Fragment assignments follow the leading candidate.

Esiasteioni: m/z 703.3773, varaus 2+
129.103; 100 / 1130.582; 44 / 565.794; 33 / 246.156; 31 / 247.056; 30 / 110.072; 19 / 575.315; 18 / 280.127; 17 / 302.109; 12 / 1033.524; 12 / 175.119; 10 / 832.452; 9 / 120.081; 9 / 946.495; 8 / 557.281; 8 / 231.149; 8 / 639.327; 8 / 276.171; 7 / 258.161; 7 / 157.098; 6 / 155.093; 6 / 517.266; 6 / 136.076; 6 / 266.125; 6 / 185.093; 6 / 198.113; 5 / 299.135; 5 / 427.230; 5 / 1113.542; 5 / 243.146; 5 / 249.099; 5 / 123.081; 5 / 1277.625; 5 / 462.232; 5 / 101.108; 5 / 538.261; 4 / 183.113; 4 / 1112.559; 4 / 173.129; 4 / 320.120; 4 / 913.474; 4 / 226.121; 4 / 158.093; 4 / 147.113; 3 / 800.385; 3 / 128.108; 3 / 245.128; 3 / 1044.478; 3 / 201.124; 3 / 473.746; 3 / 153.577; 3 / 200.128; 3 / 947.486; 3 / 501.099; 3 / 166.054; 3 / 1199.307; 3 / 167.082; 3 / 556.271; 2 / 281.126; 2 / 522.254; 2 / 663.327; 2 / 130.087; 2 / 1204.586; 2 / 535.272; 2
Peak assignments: 175.119 is y1 +R; 246.156 is y2 +A; 462.232 is y4 +SE; 575.315 is y5 +L; 832.452 is y7 +KE; 946.495 is y8 +N; 473.746 is y8^2; 1033.524 is y9 +S; 517.266 is y9^2; 1130.582 is y10 +P; 565.794 is y10^2; 639.327 is y11^2 +F; 276.171 is b2 +KF; 158.093 is y1-NH3; 1112.559 is y10-H2O; 1113.542 is y10-NH3; 258.161 is b2-H2O; 101.108 is a1; 157.098 is int. PS-CO; 167.082 is int. PS-H2O; 185.093 is int. PS; 243.146 is int. NK; 245.128 is int. FP; 281.126 is int. PSN-H2O; 299.135 is int. PSN; 427.230 is int. PSNK; 556.271 is int. PSNKE; 120.081 is immonium F
Proposed sequence: KFPSNKELSEAR (99%)
Chemical formula: C61H100N18O20
Matched intensity: 47%
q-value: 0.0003
Protein: Putative Outer membrane protein, OmpA/MotB family (NITMOv2_0198, A0A0K2G6R5)
Taxon: Nitrospira moscoviensis
Apparently also in the isolation window: VTAGYLHQETGTK (2+), giving 147.113 is y1; 201.124 is b2; 535.272 is y5; 663.327 is y6; 800.385 is y7; 913.474 is y8

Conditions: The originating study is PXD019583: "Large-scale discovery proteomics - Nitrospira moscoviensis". The sample analysed here came from Nitrospira moscoviensis. Sample conditions: strain: M-1; genome: NZ_CP011801.1; material: cells; medium: NOB mineral salts medium with nitrite; setting: membrane bioreactor, steady state; extract: membrane protein fraction (DDM solubilised). The peptides come from proteins digested with trypsin. Acquisition was done on Q Exactive.